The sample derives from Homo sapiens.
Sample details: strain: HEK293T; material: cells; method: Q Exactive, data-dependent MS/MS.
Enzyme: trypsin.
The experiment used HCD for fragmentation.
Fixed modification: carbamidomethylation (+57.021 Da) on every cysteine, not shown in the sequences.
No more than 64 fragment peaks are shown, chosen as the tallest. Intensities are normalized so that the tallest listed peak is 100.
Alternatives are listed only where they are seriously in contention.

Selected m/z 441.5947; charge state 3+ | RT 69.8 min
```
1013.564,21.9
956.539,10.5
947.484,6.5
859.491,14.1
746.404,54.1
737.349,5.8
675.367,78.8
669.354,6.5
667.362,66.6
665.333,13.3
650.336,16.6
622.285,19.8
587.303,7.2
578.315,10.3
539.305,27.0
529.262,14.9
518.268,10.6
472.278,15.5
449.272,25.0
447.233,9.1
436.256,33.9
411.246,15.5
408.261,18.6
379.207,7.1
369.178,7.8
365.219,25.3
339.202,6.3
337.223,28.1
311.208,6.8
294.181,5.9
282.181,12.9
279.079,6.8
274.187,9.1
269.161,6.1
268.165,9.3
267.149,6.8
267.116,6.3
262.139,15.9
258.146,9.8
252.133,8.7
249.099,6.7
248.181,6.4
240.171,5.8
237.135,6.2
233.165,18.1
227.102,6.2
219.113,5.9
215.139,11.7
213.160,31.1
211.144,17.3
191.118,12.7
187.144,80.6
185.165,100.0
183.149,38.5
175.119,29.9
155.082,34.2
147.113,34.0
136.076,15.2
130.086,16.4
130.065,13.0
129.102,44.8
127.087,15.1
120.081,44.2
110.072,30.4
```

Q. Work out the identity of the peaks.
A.
147.113,y1
449.272,y4
578.315,y5
675.367,y6
746.404,y7
859.491,y8
956.539,y9
1013.564,y10
213.160,b2
129.102,y1-H2O
130.086,y1-NH3
185.165,a2
252.133,int PGP
268.165,int LPG
282.181,int PIA
339.202,int GPIA
365.219,int LPGP
436.256,int PGPIA
529.262,int PESSK

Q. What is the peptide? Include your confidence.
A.
- VLPGPIAPESSKK (prob. 99%)

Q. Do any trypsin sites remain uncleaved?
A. 1 in total, after K12.

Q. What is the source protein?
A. Chromodomain-helicase-DNA-binding protein 8 (CHD8, Q9HCK8), residues 2405 to 2417.

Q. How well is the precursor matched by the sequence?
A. The m/z should be 441.5941 in theory, so the error is +1.3 ppm.